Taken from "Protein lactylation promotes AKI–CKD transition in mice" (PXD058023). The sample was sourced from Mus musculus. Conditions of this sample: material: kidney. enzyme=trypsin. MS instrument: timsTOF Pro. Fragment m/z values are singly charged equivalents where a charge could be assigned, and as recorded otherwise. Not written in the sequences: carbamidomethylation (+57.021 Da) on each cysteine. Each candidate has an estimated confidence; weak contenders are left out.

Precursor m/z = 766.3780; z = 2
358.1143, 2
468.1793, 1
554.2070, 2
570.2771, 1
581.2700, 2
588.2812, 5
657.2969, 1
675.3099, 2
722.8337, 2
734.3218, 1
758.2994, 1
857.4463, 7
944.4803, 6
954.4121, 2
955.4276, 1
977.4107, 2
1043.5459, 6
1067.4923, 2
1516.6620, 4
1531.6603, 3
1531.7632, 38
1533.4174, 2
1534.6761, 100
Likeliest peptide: NCTIVSPDAGGAK[hydroxyisobutyryl]R
Certainty: 0.30
Neutral mass: 1530.741 Da
Matched peaks:
857.4463  y8
944.4803  y9
1043.5459  y10
588.2812  b5
675.3099  b6
358.1143  b3-18
570.2771  b5-18
657.2969  b6-18